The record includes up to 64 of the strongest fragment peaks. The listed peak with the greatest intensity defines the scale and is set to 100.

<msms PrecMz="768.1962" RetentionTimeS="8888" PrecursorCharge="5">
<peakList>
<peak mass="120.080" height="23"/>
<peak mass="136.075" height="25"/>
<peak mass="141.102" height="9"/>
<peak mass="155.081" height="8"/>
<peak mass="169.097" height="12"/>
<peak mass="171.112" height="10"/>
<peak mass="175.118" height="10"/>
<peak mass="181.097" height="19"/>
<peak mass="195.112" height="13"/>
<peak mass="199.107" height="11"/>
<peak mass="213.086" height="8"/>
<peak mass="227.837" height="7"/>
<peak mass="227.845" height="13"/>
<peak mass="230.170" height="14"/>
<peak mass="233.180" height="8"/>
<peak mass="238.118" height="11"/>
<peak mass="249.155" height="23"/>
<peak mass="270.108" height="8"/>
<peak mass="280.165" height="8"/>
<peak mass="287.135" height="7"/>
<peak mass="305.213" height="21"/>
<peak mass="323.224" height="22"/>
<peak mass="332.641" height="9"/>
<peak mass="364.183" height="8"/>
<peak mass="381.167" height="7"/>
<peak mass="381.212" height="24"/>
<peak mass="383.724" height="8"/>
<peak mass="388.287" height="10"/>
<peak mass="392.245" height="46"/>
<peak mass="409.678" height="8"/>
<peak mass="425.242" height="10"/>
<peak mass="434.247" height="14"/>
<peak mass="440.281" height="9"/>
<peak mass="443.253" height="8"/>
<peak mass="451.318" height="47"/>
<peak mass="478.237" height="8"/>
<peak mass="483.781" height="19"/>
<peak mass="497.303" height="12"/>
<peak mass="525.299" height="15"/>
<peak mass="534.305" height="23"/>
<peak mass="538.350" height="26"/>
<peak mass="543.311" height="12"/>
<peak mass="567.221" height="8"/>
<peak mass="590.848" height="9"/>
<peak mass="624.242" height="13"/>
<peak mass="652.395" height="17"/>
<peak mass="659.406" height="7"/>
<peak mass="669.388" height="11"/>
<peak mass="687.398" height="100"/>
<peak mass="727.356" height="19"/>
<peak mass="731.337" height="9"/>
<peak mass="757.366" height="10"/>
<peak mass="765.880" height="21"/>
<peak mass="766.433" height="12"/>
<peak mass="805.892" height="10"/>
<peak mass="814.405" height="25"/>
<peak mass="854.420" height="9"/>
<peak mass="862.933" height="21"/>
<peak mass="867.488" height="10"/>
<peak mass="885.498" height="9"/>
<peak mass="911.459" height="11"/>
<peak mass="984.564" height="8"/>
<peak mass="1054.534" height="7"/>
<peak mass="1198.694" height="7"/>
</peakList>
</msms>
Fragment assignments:
m/z 451.32: y1
m/z 538.35: y2
m/z 652.40: y3
m/z 766.43: y4
m/z 383.72: y4++
m/z 765.88: y11++
m/z 814.41: y12++
m/z 862.93: y13++
m/z 911.46: y14++
m/z 392.25: b1
m/z 687.40: b4
m/z 885.50: b6
m/z 984.56: b7
m/z 1198.69: b9
m/z 757.37: y11-NH3++
m/z 805.89: y12-NH3++
m/z 854.42: y13-NH3++
m/z 669.39: b4-H2O
m/z 867.49: b6-H2O
m/z 659.41: a4
m/z 155.08: internal GP
m/z 171.11: internal LG
m/z 181.10: internal PT-H2O
m/z 195.11: internal PP
m/z 199.11: internal PT
m/z 213.09: internal PD
m/z 270.11: internal GPD
m/z 567.22: internal PDC(+57.02)PP
m/z 305.21: intact tag
Putative peptide: (+304.21)-SPPTPTVTLGPDC(+57.02)PPPPPPPPPNNNNNNNSK(+304.21) (probable)
Elemental formula: C155[13C]14H264N42[15N]4O53S
Monoisotopic mass: 3835.9449 Da
Share of listed intensity explained: 54%
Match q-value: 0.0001
Taxon: Homo sapiens
Order not shown by the fragments: P2-T4, P5-T6, T8-L9, G10-P17, P21-N27

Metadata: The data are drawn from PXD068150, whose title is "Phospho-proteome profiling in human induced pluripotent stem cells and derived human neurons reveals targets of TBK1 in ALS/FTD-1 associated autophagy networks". Species of origin: Homo sapiens. Sample conditions: method: TMTpro 18-plex, Orbitrap HCD MS2. For digestion, trypsin was used. Precursor fragmentation: HCD.